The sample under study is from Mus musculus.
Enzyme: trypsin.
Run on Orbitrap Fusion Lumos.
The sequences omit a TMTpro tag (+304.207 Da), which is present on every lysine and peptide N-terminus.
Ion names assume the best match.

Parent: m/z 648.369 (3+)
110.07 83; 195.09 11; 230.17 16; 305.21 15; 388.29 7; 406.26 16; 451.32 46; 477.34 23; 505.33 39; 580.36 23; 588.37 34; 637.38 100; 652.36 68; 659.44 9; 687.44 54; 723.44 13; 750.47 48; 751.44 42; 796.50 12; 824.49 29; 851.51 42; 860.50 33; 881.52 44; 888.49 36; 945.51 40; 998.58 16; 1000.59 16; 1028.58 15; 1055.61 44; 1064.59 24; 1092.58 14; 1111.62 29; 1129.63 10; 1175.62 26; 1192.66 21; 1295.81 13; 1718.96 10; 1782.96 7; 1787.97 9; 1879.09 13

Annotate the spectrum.
  451.32 y1
  580.36 y2
  637.38 y3
  750.47 y4
  851.51 y5
  998.58 y6
  1055.61 y7
  1192.66 y8
  406.26 b1
  505.33 b2
  652.36 b3
  751.44 b4
  888.49 b5
  945.51 b6
  1092.58 b7
  588.37 b3-64
  687.44 b4-64
  824.49 b5-64
  881.52 b6-64
  1028.58 b7-64
  1129.63 b8-64
  1175.62 b8-18
  477.34 a2
  723.44 a4
  860.50 a5
  1064.59 a7
  195.09 internal HG
  110.07 imm H
  305.21 whole tag

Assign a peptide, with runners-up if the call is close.
TVM[+15.9949]VHGFTLGEK
Assignment confidence: confident, 99%
Lower-ranked matches: none found

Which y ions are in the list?
y1, y2, y3, y4, y5, y6, y7 and y8.

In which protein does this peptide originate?
Isoleucine--tRNA ligase, mitochondrial (Iars2, Q8BIJ6), residues 650 to 661.

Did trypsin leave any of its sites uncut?
The peptide contains none.

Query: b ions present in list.
b1, b2, b3, b4, b5, b6 and b7.